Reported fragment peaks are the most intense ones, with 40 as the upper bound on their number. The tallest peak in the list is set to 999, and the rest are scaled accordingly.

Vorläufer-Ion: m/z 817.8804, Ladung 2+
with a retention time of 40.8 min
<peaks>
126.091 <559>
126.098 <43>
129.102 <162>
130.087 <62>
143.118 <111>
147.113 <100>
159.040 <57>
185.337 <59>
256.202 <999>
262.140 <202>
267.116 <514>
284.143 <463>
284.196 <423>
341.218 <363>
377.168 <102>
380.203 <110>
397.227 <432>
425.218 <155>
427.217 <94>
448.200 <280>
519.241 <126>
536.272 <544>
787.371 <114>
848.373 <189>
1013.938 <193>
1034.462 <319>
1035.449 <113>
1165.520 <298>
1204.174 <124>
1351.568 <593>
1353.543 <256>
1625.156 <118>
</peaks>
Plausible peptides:
  K(ac)LGEMWNNTAADDK | possible, 60%
  (ac)-KLGEMWNNTAADDK | possible, 40%
Same sequence; the site is what is uncertain.
Peak annotations (best match): 126.091 -> K(ac)-NH3 immonium | 129.102 -> y1-H2O | 130.087 -> y1-NH3 | 143.118 -> a1 | 147.113 -> y1 | 256.202 -> a2 | 262.140 -> y2 | 284.196 -> b2 | 341.218 -> b3 | 377.168 -> y3 | 448.200 -> y4 | 519.241 -> y5 | 787.371 -> b6 | 848.373 -> y8 | 1034.462 -> y9 | 1351.568 -> y12

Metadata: The sample originates from Homo sapiens. The proteins were cleaved with trypsin. Fragmentation type: HCD.